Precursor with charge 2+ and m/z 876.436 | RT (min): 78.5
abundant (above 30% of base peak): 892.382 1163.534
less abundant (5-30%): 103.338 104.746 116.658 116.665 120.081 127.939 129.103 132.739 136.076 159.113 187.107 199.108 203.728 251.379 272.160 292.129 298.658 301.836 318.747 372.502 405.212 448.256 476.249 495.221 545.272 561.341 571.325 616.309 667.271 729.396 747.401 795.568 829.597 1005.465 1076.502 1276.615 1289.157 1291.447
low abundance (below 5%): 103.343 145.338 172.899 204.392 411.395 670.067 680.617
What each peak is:
- y4, 495.221
- y6 +GD, 667.271
- y8 +PQ, 892.382
- y9 +L, 1005.465
- y10 +A, 1076.502
- y11 +S, 1163.534
- y12 +I, 1276.615
- b3 +LAS, 272.160
- b5 +GF, 476.249
- b8 +ISA, 747.401
- y1-H2O, 129.103
- b6-H2O, 571.325
- b8-H2O, 729.396
- a5, 448.256
- internal SGF, 292.129
- internal SGFI, 405.212
- imm. F, 120.081
Assignment: LASGFISALPQGDTSC(+57.02)K (confidence 65%); LASGFLSALPQGDTSC(+57.02)K (confidence 30%)
Mass alone cannot separate the I and L versions.

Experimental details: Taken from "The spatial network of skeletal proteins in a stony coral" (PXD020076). The sample originates from Stylophora pistillata. Sample conditions: material: skeleton (cleaned skeletal powder); treatment: BS3 cross-linking; extract: EDTA-soluble skeletal organic matrix. The digestion used trypsin. Instrument = Q Exactive HF.